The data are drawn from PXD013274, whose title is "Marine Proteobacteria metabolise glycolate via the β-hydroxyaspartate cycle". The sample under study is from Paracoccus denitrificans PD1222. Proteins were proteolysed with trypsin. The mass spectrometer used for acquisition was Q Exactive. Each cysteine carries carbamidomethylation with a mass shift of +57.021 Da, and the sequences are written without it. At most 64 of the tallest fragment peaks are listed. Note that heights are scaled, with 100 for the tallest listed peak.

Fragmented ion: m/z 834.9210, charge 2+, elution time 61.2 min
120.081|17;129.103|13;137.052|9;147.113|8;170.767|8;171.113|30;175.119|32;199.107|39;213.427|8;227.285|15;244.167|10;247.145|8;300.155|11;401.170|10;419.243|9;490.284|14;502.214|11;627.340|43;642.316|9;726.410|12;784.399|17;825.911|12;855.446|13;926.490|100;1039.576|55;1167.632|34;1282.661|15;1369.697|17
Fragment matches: 175.119 = y1 +R | 419.243 = y3 +LM | 490.284 = y4 +A | 627.340 = y5 +H | 726.410 = y6 +V | 855.446 = y7 +E | 926.490 = y8 +A | 1039.576 = y9 +I | 1167.632 = y10 +Q | 1282.661 = y11 +D | 1369.697 = y12 +S | 784.399 = y14++ +PT | 199.107 = b2 +TP | 300.155 = b3 +T | 502.214 = b5 +SD | 171.113 = a2 | 825.911 = precursor-H2O++ | 401.170 = PTSD internal
Best match: TPTSDQIAEVHALMR
Conf.: confident
Monoisotopic mass: 1667.8301 Da
Bonds covered: 13 of 14
Source protein: Triosephosphate isomerase (tpiA, A1BA25)
Position in protein: 173-187
Order not fixed by the main ion series: L13-M14